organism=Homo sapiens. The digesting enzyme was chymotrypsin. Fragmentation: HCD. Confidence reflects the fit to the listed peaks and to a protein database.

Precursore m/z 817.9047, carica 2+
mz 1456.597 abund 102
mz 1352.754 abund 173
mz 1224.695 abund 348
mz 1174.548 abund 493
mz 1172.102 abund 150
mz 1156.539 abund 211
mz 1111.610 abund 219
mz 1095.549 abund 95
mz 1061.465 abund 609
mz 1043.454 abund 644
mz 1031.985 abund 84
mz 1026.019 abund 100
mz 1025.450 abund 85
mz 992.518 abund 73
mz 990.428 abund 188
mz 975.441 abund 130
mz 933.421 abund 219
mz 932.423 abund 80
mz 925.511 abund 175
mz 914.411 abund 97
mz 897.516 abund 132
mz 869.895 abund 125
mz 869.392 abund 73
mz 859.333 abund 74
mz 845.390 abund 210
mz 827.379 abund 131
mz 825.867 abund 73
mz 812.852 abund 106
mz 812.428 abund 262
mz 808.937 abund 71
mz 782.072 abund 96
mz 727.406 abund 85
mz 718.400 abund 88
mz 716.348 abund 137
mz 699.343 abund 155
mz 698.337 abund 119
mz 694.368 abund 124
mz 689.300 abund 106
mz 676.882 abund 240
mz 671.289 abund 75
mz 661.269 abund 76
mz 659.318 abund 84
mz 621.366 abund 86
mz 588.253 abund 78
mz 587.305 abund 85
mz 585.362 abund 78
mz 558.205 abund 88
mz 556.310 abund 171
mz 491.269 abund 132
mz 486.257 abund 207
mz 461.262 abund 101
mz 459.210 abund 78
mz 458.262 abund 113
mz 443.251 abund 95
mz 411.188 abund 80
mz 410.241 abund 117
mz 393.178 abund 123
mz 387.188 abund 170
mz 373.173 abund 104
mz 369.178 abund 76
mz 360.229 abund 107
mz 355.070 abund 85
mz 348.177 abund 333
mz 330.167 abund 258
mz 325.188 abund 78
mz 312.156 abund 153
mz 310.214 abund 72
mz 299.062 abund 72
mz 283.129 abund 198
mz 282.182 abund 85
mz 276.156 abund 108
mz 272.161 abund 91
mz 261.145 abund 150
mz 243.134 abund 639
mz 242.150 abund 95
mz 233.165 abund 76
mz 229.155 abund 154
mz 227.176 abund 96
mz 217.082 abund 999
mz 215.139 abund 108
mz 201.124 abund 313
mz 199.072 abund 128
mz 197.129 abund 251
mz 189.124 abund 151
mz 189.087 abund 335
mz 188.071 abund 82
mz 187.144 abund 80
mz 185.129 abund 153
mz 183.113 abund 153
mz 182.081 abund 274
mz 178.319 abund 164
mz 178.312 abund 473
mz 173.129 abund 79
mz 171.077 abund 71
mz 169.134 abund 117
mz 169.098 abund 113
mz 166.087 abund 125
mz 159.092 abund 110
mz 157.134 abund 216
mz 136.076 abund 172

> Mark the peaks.
y2 +EL 261.145 | y3 +S 348.177 | y4 +I 461.262 | b2 +AL 185.129 | b3 +S 272.161 | b4 +D 387.188 | b5 +V 486.257 | b6 +T 587.305 | b7 +E 716.348 | b8 +E 845.390 | b9 +S 932.423 | b10 +E 1061.465 | b11 +I 1174.548 | y2-H2O 243.134 | y3-H2O 330.167 | y4-H2O 443.251 | b4-H2O 369.178 | b7-H2O 698.337 | b8-H2O 827.379 | b9-H2O 914.411 | b10-H2O 1043.454 | b11-H2O 1156.539 | a2 157.134 | a5 458.262 | int VTEE 459.210

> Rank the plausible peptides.
ALSDVTEESEIISEL (99%)

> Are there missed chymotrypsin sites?
After L2; 1 in total.

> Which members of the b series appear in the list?
b2, b3, b4, b5, b6, b7, b8, b9, b10 and b11.